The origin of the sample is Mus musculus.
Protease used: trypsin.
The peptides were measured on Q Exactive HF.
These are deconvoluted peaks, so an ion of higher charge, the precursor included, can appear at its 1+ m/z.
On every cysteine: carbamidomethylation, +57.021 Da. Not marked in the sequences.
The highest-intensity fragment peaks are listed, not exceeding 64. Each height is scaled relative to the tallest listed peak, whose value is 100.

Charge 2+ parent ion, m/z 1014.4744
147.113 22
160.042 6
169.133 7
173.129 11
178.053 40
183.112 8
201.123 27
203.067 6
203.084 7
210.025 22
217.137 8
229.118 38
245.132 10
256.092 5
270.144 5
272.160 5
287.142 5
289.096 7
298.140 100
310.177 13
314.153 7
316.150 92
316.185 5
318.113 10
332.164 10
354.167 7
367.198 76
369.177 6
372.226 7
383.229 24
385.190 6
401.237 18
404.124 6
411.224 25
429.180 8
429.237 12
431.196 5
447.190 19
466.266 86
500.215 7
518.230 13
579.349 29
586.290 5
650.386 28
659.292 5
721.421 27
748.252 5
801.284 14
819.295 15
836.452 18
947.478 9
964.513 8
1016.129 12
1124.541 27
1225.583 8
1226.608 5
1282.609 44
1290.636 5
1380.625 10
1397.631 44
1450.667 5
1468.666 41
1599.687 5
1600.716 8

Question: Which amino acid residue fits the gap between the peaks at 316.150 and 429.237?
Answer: The observed gap, 113.087, agrees with the residue mass of leucine or isoleucine (L/I), 113.084.

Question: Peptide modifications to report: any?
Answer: None.

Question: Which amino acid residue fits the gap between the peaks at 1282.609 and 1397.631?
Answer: The difference is 115.022, which corresponds to aspartate (D), residue mass 115.027.

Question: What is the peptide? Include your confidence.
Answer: IDSLMADGTCQDAAIVGYK (99%)

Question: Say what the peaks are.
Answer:
mz,ion
147.113,y1
201.123,a2
203.067,int DS
203.084,int MA
217.137,int LM-CO
229.118,b2
245.132,int LM
289.096,int CQ
298.140,b3-H2O
310.177,y2
314.153,int SLM-H2O
316.150,b3
318.113,int MAD
332.164,int SLM
367.198,y3
401.237,a4
404.124,int CQD
411.224,b4-H2O
429.237,b4
431.196,int LMAD
447.190,int DSLM
466.266,y4
579.349,y5
650.386,y6
721.421,y7
836.452,y8
947.478,y9-NH3
964.513,y9
1124.541,y10
1225.583,y11
1282.609,y12
1397.631,y13
1450.667,y14-H2O
1468.666,y14

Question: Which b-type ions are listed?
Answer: b2, b3 and b4.

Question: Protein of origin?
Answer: Profilin-1 (Pfn1, P62962), residues 8 to 26.